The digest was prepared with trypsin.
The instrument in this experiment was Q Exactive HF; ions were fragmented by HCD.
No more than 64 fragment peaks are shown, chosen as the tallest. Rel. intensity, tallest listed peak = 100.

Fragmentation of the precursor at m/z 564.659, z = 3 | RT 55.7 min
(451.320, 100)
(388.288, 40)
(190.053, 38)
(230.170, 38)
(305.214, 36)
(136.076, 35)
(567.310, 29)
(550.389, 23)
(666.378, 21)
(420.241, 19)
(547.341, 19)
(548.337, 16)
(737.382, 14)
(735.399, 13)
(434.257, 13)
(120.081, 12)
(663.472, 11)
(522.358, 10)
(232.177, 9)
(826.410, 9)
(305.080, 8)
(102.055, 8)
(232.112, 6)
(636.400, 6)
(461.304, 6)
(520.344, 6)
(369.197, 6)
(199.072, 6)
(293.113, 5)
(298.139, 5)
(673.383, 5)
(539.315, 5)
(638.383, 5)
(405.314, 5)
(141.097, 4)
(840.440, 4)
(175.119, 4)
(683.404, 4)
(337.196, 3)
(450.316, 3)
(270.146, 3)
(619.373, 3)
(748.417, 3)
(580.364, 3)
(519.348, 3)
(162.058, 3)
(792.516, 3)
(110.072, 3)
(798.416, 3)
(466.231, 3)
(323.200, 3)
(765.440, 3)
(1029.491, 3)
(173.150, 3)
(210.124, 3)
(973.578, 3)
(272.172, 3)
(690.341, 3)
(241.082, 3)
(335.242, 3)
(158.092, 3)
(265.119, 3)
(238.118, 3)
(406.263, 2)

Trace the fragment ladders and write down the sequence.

Precursor at m/z 564.659 and 3+, hence neutral mass 1690.955 Da.

Take water plus a proton (19.018) as the start and read the y series from the C-terminus:
y1 451.320: +432.302 = K(+304.21)
y2 550.389: +99.069 = V
y3 663.472: +113.083 = L/I
y4 792.516: +129.044 = E
Subtracting the last y ion from MH+: 899.45 = a stretch that the mass alone does not identify

b ions: N-terminus first, starting mass one proton (1.007):
b1 190.053: +189.046 = M(+15.99) with the terminal +42.01
b2 305.080: +115.027 = D
b3 737.382: +432.302 = K(+304.21)
b5 1029.491: +292.109 = possibly E + Y (order not shown)
Whole peptide (MH+, less water) minus the last b ion: 644.46 = a stretch that the mass alone does not identify

Between the cleavages of b 737.382 and y 792.516, by the precursor mass: 163.07 = Y

It matches [Acetyl]-M[Oxidation]DK[TMTpro]YELVK[TMTpro], which is 1690.946 Da by calculation. Note that the steps do not separate L from I.

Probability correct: 99%
Marked peaks: 102.055: Imm-E, 136.076: Imm-Y, 162.058: a1, 190.053: b1, 241.082: b2-CH4SO, 305.080: b2, 305.214: cleaved tag, 369.197: b3^2+, 451.320: y1, 550.389: y2, 663.472: y3, 673.383: b3-CH4SO, 737.382: b3, 792.516: y4, 840.440: int(DK[TMTpro]YE), 1029.491: b5
Probable second peptide in the scan: [TMTpro]-DFVC[Carbamidomethyl]VENAK[TMTpro] (3+, m/z 563.98): 522.358: y2, 567.310: b2, 636.400: y3, 666.378: b3, 765.440: y4, 826.410: b4